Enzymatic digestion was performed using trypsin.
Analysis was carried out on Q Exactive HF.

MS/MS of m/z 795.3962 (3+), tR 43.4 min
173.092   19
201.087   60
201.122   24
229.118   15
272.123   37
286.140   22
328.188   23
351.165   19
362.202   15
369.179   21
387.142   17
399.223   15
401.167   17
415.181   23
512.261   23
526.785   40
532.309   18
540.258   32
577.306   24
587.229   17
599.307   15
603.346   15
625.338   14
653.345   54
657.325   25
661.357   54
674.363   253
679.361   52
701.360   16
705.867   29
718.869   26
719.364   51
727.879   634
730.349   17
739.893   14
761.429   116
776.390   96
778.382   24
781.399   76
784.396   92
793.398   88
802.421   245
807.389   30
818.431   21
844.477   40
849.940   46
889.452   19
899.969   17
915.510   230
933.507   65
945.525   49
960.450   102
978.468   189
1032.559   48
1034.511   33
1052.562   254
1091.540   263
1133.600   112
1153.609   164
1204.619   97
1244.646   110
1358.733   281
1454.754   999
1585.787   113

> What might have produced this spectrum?
AEAEADVLMPGFTHLQPAMTVR (prob. 99%)

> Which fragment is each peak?
173.092 is a2, 201.087 is b2, 201.122 is internal-TV, 272.123 is b3, 286.140 is internal-ADV, 328.188 is internal-DVL, 399.223 is internal-ADVL, 401.167 is b4, 415.181 is internal-EADV, 526.785 is y9^2, 540.258 is internal-PGFTH, 577.306 is y5, 587.229 is b6, 674.363 is y6, 718.869 is y13-H2O^2, 719.364 is y13-NH3^2, 727.879 is y13^2, 784.396 is y14-H2O^2, 793.398 is y14^2, 802.421 is y7, 849.940 is y15^2, 915.510 is y8, 1052.562 is y9, 1153.609 is y10, 1454.754 is y13, 1585.787 is y14

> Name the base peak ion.
Peak m/z 1454.754 -> y13: the last 13 residues (PGFTHLQPAMTVR), charge 1+.

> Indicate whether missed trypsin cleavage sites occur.
No, none.

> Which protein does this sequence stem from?
argininosuccinate lyase (PPAR00522_LOCUS21119, A0A7S0VKC7, Polytomella parva), residues 185 to 206.